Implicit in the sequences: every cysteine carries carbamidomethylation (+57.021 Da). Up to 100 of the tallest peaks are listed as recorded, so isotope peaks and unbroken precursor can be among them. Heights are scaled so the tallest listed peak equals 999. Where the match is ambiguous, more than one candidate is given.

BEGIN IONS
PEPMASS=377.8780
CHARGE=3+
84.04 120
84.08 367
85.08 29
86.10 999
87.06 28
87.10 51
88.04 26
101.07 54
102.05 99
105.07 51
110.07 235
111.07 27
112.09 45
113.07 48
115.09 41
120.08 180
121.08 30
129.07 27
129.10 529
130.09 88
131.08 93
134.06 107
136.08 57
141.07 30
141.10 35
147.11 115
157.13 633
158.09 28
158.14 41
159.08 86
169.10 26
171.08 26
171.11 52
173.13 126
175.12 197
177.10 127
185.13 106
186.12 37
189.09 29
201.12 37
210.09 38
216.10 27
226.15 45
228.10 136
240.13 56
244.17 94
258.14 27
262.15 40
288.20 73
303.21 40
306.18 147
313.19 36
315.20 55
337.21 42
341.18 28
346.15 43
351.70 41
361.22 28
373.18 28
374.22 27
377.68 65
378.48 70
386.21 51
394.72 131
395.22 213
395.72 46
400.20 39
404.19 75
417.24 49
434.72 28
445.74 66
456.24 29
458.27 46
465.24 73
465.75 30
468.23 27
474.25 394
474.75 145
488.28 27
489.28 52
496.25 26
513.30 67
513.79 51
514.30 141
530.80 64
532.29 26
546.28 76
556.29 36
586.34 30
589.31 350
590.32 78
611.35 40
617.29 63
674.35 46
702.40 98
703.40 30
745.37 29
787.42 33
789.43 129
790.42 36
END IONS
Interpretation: ALGTSIGKCPK - near certain, 99%
Formula: C48H86N14O15S; Theoretical neutral mass: 1130.6118 Da; Share of listed intensity explained: 62%; Bond coverage: 10 of 10; From protein: Crooked neck-like protein 1 (Crnkl1, P63154); Protein positions: 434-444; Species: Mus musculus; Neutral mass: 1130.612 Da; Stretches of unproven order: none
Assigned peaks:
- 84.08: Imm-K-NH3
- 85.08: Imm-K-NH3 isotope
- 86.10: Imm-L/I
- 87.10: Imm-L/I isotope
- 129.10: y1-H2O
- 130.09: y1-NH3
- 131.08: internal GT-CO
- 141.07: internal GT-H2O
- 147.11: y1
- 157.13: a2
- 158.14: a2 isotope
- 159.08: internal GT
- 171.08: internal TS-H2O
- 171.11: internal LG
- 173.13: internal SI-CO
- 185.13: b2
- 186.12: internal GK
- 189.09: internal TS
- 201.12: internal SI
- 226.15: y2-H2O
- 240.13: internal SIG-H2O
- 244.17: y2
- 258.14: internal SIG
- 346.15: internal GKC
- 351.70: y6 2+
- 386.21: y7-H2O 2+
- 395.22: y7 2+
- 395.72: y7 2+ isotope
- 404.19: y3
- 445.74: y8 2+
- 465.24: y9-H2O 2+
- 465.75: y9-H2O 2+ isotope
- 474.25: y9 2+
- 474.75: y9 2+ isotope
- 530.80: y10 2+
- 532.29: y4
- 589.31: y5
- 590.32: y5 isotope
- 702.40: y6
- 703.40: y6 isotope
- 789.43: y7
- 790.42: y7 isotope

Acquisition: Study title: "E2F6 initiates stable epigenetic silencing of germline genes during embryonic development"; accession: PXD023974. Material from Mus musculus was analysed. Experimental condition: strain: E14TG2a embryonic stem cells; material: nuclear extract; genotype: 3xHA-E2F6 expressing; treatment: anti-HA immunoprecipitation. Instrument = Q Exactive Plus.